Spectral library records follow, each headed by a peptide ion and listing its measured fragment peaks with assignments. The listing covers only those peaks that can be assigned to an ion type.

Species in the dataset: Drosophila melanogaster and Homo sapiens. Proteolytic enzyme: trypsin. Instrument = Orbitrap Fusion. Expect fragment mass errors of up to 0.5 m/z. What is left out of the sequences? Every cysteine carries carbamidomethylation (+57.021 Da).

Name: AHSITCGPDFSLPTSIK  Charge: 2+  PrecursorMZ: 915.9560
* 110.2 / 4 immonium H
* 129.2 / 4 y1-H2O
* 147.2 / 9 y1
* 181.2 / 17 a2
* 209.1 / 100 b2
* 260.2 / 7 y2
* 268.1 / 9 a3
* 278.1 / 26 b3-H2O
* 296.2 / 43 b3
* 347.2 / 10 y3
* 381.2 / 11 a4
* 391.2 / 20 b4-H2O
* 392.2 / 5 b4-H2O+i
* 409.2 / 11 b4
* 448.3 / 4 y4
* 492.2 / 11 b5-H2O
* 510.3 / 10 b5
* 527.3 / 7 y5-H2O
* 545.3 / 66 y5
* 546.3 / 21 y5+i
* 652.2 / 8 b6-H2O
* 658.3 / 9 y6
* 670.2 / 8 b6
* 727.2 / 7 b7
* 745.4 / 9 y7
* 880.6 / 13 y16(2+)
* 892.5 / 11 y8
* 893.4 / 7 y8+i
* 907.1 / 25 prec-H2O(2+)
* 907.8 / 10 prec-NH3(2+)
* 939.3 / 5 b9
* 1086.4 / 4 b10
* 1104.5 / 11 y10
* 1105.5 / 8 y10+i
* 1155.4 / 4 b11-H2O
* 1161.5 / 17 y11
* 1162.5 / 13 y11+i
* 1173.4 / 4 b11
* 1286.5 / 5 b12
* 1287.5 / 4 b12+i
* 1321.5 / 4 y12
* 1422.5 / 6 y13
* 1423.5 / 6 y13+i
* 1622.7 / 5 y15
* 1623.6 / 6 y15+i
Posterior probability: 99%